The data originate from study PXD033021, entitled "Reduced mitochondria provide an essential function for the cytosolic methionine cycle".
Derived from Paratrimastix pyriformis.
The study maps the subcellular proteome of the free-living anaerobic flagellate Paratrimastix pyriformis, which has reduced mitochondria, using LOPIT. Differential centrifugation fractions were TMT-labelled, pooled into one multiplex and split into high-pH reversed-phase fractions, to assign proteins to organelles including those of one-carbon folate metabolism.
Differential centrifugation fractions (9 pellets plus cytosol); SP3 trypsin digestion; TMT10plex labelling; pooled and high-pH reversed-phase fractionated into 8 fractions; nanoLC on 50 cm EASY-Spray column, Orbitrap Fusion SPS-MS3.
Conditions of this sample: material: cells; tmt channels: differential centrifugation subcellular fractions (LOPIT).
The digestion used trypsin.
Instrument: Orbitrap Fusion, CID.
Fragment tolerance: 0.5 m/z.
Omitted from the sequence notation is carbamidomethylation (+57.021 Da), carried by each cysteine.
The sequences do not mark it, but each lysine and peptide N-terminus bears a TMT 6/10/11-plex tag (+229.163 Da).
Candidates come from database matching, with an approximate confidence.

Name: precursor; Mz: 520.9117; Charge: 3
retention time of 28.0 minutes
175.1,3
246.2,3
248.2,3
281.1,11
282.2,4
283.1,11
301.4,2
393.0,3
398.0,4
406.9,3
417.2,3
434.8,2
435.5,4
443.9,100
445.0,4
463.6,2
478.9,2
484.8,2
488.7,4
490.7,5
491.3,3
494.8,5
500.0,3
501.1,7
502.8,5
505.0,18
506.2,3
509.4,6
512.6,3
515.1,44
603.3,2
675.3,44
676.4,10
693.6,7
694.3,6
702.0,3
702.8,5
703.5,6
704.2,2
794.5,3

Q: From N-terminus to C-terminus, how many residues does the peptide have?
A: 10 residues long.

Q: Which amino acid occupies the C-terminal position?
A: That is arginine (R).

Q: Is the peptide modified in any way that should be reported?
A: No reportable modification.

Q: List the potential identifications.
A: {"GICDHEECRR": "98%"}

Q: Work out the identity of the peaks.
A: 175.1 (y1) | 281.1 (b3^2+) | 406.9 (b5^2+) | 443.9 (y6^2+) | 491.3 (y3) | 515.1 (p-18^3+) | 603.3 (y4-17) | 675.3 (b4) | 676.4 (b4 13C)